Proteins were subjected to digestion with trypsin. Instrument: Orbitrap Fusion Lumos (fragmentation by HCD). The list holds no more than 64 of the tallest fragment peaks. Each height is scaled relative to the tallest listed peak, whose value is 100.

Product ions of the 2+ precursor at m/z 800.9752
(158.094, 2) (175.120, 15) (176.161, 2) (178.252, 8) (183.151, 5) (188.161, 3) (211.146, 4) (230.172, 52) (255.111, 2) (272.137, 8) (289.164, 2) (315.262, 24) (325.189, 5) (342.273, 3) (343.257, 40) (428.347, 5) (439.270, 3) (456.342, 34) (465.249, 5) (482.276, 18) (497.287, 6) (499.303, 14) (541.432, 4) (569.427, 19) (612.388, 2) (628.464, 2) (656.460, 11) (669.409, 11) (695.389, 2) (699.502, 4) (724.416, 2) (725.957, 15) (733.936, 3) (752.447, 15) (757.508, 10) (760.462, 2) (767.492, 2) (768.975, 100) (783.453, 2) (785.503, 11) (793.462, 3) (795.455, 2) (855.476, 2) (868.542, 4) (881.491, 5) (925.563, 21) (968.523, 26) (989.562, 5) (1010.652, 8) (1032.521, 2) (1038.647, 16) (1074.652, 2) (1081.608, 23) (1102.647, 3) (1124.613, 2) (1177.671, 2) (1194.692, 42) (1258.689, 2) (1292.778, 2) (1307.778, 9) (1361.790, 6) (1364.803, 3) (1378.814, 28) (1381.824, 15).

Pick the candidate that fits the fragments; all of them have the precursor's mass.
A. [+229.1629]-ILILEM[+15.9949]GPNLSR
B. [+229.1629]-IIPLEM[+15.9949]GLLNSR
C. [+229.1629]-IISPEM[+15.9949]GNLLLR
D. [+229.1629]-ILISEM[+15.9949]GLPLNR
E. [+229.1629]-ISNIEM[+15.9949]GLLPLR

Candidate D.

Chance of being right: 0.99
Peak identities: y1 (175.120); y2 (289.164); y4 (499.303); y5 (612.388); y6 (669.409); y9 (1032.521); y11 (1258.689); b1 (343.257); b2 (456.342); b3 (569.427); b4 (656.460); b5 (785.503); b7 (989.562); b8 (1102.647); y1-NH3 (158.094); y2-NH3 (272.137); y4-NH3 (482.276); y7-CH4SO (752.447); y8-CH4SO (881.491); y9-CH4SO (968.523); y10-CH4SO (1081.608); y11-CH4SO (1194.692); b5-H2O (767.492); b6-CH4SO (868.542); b7-CH4SO (925.563); b8-CH4SO (1038.647); a1 (315.262); a2 (428.347); a3 (541.432); a4 (628.464); a5 (757.508); a8 (1074.652); prec-CH4SO++ (768.975); internal PLN (325.189); tag ion (230.172)